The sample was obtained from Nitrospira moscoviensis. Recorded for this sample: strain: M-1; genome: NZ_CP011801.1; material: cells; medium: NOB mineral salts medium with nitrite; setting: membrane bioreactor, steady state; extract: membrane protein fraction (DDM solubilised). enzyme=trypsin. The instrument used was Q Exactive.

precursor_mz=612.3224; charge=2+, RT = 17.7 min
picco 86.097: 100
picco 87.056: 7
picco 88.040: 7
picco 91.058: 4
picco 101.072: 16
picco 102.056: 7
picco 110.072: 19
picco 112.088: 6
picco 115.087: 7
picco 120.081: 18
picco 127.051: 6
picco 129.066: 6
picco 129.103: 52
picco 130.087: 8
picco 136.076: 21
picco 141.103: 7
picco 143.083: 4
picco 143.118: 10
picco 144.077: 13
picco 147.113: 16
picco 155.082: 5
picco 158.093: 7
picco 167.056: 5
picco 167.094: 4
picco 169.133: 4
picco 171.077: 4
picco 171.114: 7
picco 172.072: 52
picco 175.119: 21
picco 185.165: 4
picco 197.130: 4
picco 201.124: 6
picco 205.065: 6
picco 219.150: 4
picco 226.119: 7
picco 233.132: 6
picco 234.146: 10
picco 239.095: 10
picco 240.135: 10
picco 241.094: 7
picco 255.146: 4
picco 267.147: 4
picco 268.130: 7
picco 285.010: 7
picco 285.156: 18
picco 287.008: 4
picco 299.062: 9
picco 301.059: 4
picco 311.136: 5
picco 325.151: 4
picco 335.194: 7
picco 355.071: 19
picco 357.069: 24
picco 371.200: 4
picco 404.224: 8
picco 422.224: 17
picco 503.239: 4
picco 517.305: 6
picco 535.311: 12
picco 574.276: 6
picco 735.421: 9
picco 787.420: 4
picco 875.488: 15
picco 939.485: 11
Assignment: NGIGM[+15.9949]SILSTSK, probability 99%
Chemical formula: C50H90N14O19S | Precursor mass error: +6.1 ppm | Backbone bonds with an ion: 8 of 11 | Source protein: Small ribosomal subunit protein uS8 (rpsH, A0A0K2G9M0) | Precursor neutral mass: 1222.630 Da | Stretches of unproven order: N1-G2, G4-M5, S6-I7
Identified fragments: 86.097 = immonium L/I; 172.072 = b2; 129.103 = y1-H2O; 285.156 = b3; 422.224 = y4; 147.113 = y1; 875.488 = y9-CH4SO; 144.077 = a2; 535.311 = y5; 939.485 = y9; 143.118 = int. GI-CO; 234.146 = y2; 735.421 = y7; 130.087 = y1-NH3; 335.194 = y3; 171.114 = int. GI; 87.056 = a1; 268.130 = b3-NH3; 205.065 = int. GM[+15.9949]; 201.124 = int. SI; 517.305 = y5-H2O; 325.151 = b4-NH3; 267.147 = b3-H2O